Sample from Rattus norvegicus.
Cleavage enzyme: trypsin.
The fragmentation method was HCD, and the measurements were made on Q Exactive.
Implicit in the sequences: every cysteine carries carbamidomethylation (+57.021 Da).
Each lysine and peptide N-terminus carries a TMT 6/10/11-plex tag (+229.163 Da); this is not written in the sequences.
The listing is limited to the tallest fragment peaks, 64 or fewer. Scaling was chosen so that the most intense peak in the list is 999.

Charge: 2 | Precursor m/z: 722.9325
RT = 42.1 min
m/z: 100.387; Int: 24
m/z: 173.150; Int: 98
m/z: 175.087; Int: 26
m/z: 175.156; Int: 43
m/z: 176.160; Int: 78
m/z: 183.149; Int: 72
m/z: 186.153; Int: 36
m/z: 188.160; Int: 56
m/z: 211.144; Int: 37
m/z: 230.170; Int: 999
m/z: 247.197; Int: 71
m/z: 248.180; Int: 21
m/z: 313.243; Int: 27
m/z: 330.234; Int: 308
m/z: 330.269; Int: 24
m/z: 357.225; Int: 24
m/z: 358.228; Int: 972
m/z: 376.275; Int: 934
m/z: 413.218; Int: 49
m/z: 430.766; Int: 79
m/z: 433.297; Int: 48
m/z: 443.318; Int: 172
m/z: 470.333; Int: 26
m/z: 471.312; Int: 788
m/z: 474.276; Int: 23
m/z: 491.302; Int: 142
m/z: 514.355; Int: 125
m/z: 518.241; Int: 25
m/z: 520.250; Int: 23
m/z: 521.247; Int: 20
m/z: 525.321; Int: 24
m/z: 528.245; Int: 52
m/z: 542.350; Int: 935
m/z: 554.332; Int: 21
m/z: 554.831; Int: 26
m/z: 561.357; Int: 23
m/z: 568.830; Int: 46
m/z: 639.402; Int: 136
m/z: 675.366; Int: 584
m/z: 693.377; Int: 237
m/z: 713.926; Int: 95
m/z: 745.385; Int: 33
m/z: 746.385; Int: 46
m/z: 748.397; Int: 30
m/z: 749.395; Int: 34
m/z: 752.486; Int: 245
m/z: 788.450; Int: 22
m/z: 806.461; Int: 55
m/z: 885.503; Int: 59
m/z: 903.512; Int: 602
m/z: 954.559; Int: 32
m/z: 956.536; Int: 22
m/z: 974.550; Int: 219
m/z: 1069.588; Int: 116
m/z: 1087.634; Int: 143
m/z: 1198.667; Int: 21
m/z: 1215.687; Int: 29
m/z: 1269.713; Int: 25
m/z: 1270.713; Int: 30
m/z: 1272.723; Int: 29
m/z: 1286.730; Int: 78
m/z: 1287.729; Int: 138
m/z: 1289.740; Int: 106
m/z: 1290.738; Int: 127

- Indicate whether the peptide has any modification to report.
  Yes, namely oxidation on W6.

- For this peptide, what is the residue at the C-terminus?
  Residue: lysine (K).

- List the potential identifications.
  QLAPIW[Oxidation]DK (0.90)

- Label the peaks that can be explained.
  230.17 whole tag; 358.23 b1; 542.35 b3; 376.28 y1; 471.31 b2; 903.51 y5; 675.37 y3-H2O; 330.23 a1; 752.49 b5; 693.38 y3; 974.55 y6; 443.32 a2; 1087.63 y7; 491.30 y2; 639.40 b4; 514.36 a3; 1069.59 b7; 713.93 precursor-H2O++; 183.15 PI-CO internal; 885.50 y5-H2O; 806.46 y4; 528.25 PIW[Oxidation]D internal; 413.22 PIW[Oxidation] internal; 211.14 PI internal; 954.56 b6; 525.32 b3-NH3; 474.28 y2-NH3; 788.45 y4-H2O; 956.54 y6-H2O

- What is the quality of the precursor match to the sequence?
  Computed m/z 722.9318, giving +0.9 ppm error.

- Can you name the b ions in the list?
  b1, b2, b3, b4, b5, b6 and b7.